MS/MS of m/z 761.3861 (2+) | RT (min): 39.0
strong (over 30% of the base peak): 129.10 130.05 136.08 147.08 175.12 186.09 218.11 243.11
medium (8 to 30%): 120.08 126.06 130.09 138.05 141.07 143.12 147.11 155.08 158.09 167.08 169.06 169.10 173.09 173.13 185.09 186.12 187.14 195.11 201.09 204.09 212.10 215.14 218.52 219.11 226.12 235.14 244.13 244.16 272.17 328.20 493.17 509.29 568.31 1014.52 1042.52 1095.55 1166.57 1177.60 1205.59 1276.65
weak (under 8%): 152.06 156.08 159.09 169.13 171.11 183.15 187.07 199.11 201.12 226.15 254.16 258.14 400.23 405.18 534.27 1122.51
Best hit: NAGIATSRDGVYVAQ
Match confidence: 99%
Calculated monoisotopic mass: 1520.7583 Da; Mass error: -0.4 ppm; Bond coverage: 8 of 14; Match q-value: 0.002; Peptide ends: one end was not made by the enzyme
Ions assigned:
imm Y: 136.08
b2: 186.09
y1: 147.08
y2: 218.11
b3: 243.11
y1-NH3: 130.05
y11: 1166.57
b11: 1042.52
a2: 158.09
b12: 1205.59
b2-NH3: 169.06
y2-NH3: 201.09
a12: 1177.60
int. AT-H2O: 155.08
int. GI-CO: 143.12
y10: 1095.55
int. AT: 173.09
int. GI: 171.11

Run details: Experimental condition: material: conidial surface peptides (trypsin shaving); medium: potato dextrose agar. Proteins were cut into peptides with trypsin. Measurements were performed with Q Exactive HF as the instrument.